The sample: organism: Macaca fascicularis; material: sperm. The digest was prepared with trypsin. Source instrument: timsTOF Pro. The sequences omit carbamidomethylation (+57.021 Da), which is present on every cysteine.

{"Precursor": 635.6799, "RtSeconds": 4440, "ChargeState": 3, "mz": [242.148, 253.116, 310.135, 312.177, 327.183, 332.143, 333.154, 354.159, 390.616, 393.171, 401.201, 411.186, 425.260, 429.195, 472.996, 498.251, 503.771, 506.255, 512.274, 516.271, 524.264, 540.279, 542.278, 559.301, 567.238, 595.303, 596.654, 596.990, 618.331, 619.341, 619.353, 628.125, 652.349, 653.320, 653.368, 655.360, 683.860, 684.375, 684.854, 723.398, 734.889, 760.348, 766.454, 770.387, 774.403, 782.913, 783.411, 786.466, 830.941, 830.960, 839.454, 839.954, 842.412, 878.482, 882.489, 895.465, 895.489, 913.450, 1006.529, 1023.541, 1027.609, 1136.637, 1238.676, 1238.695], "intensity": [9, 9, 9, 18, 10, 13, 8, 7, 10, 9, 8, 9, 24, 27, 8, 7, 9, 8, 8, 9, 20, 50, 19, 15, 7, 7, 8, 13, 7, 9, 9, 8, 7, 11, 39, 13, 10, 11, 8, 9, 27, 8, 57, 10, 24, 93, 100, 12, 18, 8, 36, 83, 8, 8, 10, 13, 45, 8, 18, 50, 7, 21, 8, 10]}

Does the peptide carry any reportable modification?
No, none to report.

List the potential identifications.
1. VQLPTETLQELLDLHR [firm]

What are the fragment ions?
783.411 is y13^2+i, 782.913 is y13^2, 766.454 is y6, 540.279 is y4, 1023.541 is y8, 895.489 is y7, 653.368 is y5, 839.454 is y14^2, 429.195 is int. PTET, 774.403 is y13-17^2, 425.260 is y3, 1136.637 is y9, 542.278 is int. PTETL, 830.941 is y14-17^2, 1006.529 is y8-17, 312.177 is y2, 332.143 is int. TET, 327.183 is y5^2, 683.860 is y11^2, 882.489 is b8, 242.148 is int. QL, 619.353 is y10^2, 503.771 is y8-17^2, 512.274 is y8^2, 878.482 is y7-17

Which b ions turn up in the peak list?
b8.

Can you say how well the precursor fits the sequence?
That is an error of -9.9 ppm, since the calculated m/z is 635.6862.